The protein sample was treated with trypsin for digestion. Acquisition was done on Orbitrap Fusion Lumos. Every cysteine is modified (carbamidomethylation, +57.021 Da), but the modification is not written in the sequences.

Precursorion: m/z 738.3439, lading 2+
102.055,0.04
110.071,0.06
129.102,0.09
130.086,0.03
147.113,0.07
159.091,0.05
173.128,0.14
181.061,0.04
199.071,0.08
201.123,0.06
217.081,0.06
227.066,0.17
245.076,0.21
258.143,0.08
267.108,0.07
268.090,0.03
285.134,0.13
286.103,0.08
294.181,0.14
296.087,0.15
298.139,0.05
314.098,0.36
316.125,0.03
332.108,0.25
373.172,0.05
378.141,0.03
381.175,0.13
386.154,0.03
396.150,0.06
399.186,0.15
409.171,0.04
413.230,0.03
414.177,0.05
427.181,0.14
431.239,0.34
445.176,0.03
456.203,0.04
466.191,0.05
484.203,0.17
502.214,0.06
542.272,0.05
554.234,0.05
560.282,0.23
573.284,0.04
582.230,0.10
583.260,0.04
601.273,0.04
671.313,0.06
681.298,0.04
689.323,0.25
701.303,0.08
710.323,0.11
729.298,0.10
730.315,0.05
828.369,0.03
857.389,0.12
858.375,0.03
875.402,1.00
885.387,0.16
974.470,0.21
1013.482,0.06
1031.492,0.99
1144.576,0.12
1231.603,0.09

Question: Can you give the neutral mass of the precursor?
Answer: A neutral mass of 1474.673 Da follows from (m/z − 1.00728) × 2.

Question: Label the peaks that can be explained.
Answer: 147.113 = y1 +K | 294.181 = y2 +F | 431.239 = y3 +H | 560.282 = y4 +E | 689.323 = y5 +E | 875.402 = y6 +W | 974.470 = y7 +V | 1031.492 = y8 +G | 1144.576 = y9 +L | 1231.603 = y10 +S | 245.076 = b2 +ED | 332.108 = b3 +S | 502.214 = b5 +LG | 129.102 = y1-H2O | 130.086 = y1-NH3 | 413.230 = y3-H2O | 542.272 = y4-H2O | 671.313 = y5-H2O | 857.389 = y6-H2O | 858.375 = y6-NH3 | 1013.482 = y8-H2O | 227.066 = b2-H2O | 314.098 = b3-H2O | 427.181 = b4-H2O | 484.203 = b5-H2O | 102.055 = a1 | 217.081 = a2 | 173.128 = internal SL-CO | 201.123 = internal SL | 258.143 = internal SLG | 267.108 = internal EH | 285.134 = internal HF | 373.172 = internal DSLG | 378.141 = internal EEH-H2O | 396.150 = internal EEH | 414.177 = internal EHF | 582.230 = internal WEEH | 110.071 = immonium H | 159.091 = immonium W

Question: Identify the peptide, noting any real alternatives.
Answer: EDSLGVWEEHFK
Est. probability: 99%

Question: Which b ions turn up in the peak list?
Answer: b2, b3 and b5.